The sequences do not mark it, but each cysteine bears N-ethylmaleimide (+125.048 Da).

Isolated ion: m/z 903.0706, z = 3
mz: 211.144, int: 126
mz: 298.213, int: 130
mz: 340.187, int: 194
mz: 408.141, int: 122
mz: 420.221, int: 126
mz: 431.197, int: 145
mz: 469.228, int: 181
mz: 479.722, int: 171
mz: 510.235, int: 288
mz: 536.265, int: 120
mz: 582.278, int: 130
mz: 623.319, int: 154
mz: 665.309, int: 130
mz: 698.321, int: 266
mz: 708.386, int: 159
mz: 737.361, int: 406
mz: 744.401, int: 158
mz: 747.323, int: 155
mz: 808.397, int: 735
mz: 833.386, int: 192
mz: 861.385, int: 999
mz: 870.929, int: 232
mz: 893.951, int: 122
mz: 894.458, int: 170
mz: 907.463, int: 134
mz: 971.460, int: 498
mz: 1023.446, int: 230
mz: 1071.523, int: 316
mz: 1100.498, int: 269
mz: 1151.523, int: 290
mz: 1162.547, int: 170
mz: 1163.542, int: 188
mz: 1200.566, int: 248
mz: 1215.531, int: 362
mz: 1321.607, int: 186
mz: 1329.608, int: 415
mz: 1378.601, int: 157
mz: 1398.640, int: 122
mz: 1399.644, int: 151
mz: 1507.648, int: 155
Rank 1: RPDGTGNYPLEEYDEYANLM(ox)STR
Estimated confidence: secure
Other contenders: -
Modified residues: oxidation on M20; Chemical formula: C115H171N31O43S; Share of listed intensity explained: 75%; Order not fixed by the main ion series: R1-N7, M20-R23
Annotated peaks:
internal PL	211.14
internal PLE	340.19
internal EYD	408.14
b8++	431.20
internal PLEE	469.23
b9++	479.72
y4	510.24
b10++	536.27
y5	623.32
b12++	665.31
b7	698.32
y6	737.36
y7-CH4SO	744.40
internal PLEEYD	747.32
y7	808.40
a8	833.39
b8	861.39
y8-CH4SO	907.46
y8	971.46
b10	1071.52
y9	1100.50
b11	1200.57
y10	1215.53
b12	1329.61
y11	1378.60
y12	1507.65

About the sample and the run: The sample was obtained from Drosophila melanogaster. Recorded for this sample: strain: S2R+; material: cells; genotype: control knockdown (lacZ dsRNA). The digesting enzyme was trypsin. Fragmentation was carried out by HCD, with Q Exactive Plus as the instrument.